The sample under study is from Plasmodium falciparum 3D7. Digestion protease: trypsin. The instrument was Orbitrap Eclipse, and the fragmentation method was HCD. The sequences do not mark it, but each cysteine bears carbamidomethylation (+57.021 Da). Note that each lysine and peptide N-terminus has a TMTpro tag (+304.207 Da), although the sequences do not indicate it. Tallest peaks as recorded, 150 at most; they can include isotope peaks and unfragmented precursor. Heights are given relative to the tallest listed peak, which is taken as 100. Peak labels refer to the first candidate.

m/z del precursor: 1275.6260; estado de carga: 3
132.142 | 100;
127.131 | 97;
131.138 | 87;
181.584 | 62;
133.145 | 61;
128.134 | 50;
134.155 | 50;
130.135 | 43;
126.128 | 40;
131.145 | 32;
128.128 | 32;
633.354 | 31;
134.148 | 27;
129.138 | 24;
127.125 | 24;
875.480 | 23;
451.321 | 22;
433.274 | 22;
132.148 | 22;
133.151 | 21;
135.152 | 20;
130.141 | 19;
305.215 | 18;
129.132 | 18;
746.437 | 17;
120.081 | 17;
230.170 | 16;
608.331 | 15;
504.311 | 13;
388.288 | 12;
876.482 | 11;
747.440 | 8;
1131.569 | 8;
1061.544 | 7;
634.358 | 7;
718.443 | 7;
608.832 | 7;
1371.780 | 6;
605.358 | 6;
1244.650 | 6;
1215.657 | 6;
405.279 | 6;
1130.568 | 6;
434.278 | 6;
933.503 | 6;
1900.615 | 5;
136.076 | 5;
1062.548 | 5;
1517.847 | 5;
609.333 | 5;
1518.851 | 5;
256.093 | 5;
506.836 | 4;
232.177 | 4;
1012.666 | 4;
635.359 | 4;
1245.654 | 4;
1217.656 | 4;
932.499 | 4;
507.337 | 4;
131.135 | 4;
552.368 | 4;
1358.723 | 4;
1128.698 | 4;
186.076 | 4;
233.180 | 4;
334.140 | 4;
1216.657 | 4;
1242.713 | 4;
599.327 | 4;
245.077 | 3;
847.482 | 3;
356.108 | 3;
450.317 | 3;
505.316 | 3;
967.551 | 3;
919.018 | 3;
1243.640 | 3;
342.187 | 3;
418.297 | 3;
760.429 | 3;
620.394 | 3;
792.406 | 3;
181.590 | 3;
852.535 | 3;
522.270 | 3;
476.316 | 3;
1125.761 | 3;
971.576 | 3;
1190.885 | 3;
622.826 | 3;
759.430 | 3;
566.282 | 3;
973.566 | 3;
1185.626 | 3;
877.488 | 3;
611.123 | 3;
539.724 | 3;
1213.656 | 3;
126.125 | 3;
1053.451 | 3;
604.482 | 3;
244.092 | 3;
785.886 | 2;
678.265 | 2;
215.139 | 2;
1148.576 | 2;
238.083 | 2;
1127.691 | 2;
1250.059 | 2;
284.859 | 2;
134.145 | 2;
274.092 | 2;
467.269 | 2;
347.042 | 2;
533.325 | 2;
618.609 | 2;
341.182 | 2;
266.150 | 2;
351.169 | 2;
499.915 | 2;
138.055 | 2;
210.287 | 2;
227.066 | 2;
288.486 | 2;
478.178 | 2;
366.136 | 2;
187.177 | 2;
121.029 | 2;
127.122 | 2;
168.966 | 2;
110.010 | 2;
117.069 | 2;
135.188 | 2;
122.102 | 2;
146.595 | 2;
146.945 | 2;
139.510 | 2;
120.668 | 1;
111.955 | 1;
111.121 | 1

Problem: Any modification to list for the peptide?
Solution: Yes. What should be reported: phosphorylation on S8.

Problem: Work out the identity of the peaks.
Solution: 451.321 [y1]; 1012.666 [y3]; 506.836 [y3++]; 1127.691 [y4]; 1242.713 [y5]; 1517.847 [y8]; 759.430 [y8++]; 433.274 [b1]; 504.311 [b2]; 633.354 [b3]; 746.437 [b4]; 875.480 [b5]; 932.499 [b6]; 1061.544 [b7]; 1130.568 [b8-H3PO4]; 1243.640 [b9-H3PO4]; 405.279 [a1]; 476.316 [a2]; 605.358 [a3]; 718.443 [a4]; 847.482 [a5]; 244.092 [GAD internal]; 334.140 [EGF internal]; 792.406 [DDEK internal]; 120.081 [immonium F]; 305.215 [whole tag]; 126.125 [reporter ion]; 126.128 [reporter ion]; 127.122 [reporter ion]; 127.125 [reporter ion]; 127.131 [reporter ion]; 128.128 [reporter ion]; 128.134 [reporter ion]; 129.132 [reporter ion]; 129.138 [reporter ion]; 130.135 [reporter ion]; 130.141 [reporter ion]; 131.135 [reporter ion]; 131.138 [reporter ion]; 131.145 [reporter ion]; 132.142 [reporter ion]; 132.148 [reporter ion]; 133.145 [reporter ion]; 133.151 [reporter ion]; 134.145 [reporter ion]; 134.148 [reporter ion]; 134.155 [reporter ion]; 135.152 [reporter ion]; 434.278 [b1 isotope]; 505.316 [b2 isotope]; 507.337 [y3++ isotope]; 634.358 [b3 isotope]; 635.359 [b3 2nd isotope]; 747.440 [b4 isotope]; 876.482 [b5 isotope]; 877.488 [b5 2nd isotope]; 1062.548 [b7 isotope]; 1131.569 [b8-H3PO4 isotope]; 1518.851 [y8 isotope]

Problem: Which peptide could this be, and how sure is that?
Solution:
* QAELEGES(+79.97)LFEEDEGFIFGADDEKK | 99%

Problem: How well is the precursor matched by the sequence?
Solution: Against the calculated m/z of 1275.6252, the error is +0.6 ppm.

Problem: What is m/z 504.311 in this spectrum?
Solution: The peak at m/z 504.311 is assigned to b2, which represents the first 2 residues (QA), charge 1+.